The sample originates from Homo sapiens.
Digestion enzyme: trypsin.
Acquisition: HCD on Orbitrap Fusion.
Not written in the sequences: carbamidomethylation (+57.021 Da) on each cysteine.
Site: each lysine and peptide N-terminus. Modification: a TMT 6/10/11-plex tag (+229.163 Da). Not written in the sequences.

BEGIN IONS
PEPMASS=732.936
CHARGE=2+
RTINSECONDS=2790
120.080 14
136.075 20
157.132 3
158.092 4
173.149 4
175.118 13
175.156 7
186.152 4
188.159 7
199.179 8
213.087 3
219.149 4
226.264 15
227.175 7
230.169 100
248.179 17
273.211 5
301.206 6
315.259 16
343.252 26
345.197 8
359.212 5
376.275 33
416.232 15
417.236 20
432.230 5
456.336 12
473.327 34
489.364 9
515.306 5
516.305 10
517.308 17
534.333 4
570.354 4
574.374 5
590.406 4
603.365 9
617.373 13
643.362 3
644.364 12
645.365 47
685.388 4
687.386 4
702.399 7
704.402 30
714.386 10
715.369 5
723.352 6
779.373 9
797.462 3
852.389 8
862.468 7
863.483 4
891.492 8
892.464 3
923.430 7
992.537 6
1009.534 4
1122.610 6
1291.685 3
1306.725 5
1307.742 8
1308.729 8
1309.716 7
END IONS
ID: ILFCQTPK
Certainty: 99%
Chemical formula: C62[13C]8H115N13[15N]2O16S
Monoisotopic mass: 1463.8576 Da
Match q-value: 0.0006
Protein: Carbohydrate sulfotransferase 10 (CHST10, O43529)
Residues: 121-128
Stretches of unproven order: C4-Q5
Fragment assignments: 230.169 [whole tag], 473.327 [y2], 376.275 [y1], 343.252 [b1], 315.259 [a1], 120.080 [immonium F], 456.336 [b2], 891.492 [b5], 862.468 [y5], 1122.610 [y7], 992.537 [b6], 574.374 [y3], 1009.534 [y6]